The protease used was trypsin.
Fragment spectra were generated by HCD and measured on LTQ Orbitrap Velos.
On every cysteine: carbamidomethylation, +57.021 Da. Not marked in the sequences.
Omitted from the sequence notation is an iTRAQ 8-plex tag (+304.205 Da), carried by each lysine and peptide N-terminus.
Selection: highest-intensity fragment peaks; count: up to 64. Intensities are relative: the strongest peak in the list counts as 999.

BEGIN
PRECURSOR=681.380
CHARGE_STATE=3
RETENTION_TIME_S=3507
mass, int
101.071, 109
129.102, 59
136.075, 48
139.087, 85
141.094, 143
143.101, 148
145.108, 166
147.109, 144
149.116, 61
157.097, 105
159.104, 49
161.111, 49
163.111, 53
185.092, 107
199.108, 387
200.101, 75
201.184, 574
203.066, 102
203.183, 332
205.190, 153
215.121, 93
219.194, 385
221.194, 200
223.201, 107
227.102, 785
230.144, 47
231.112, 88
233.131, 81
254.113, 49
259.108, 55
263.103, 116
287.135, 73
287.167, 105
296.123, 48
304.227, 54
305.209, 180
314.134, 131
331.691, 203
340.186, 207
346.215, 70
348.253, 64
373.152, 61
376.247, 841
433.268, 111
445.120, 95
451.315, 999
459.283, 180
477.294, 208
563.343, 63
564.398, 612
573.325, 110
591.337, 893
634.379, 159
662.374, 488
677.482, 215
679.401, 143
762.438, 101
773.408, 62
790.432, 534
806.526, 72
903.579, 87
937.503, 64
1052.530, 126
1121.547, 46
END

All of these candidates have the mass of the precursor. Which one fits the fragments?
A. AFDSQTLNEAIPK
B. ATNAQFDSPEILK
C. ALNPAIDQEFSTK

B, peptide ATNAQFDSPEILK. Matching b and y ions: 2 for A, 12 for B and 2 for C.

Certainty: 0.99
Fragment assignments:
mz,ion
101.071,Q immonium
157.097,internal SP-CO
185.092,internal SP
199.108,internal PE-CO
200.101,internal AQ
203.066,internal DS
227.102,internal PE
263.103,internal FD
287.135,internal TNA
296.123,internal SPE-H2O
305.209,cleaved tag
314.134,internal SPE
340.186,internal PEI
348.253,a1
376.247,b1
451.315,y1
459.283,b2-H2O
477.294,b2
563.343,a3
564.398,y2
573.325,b3-H2O
591.337,b3
634.379,a4
662.374,b4
677.482,y3
762.438,a5
773.408,b5-NH3
790.432,b5
806.526,y4
903.579,y5
937.503,b6
1052.530,b7
1121.547,b8-H2O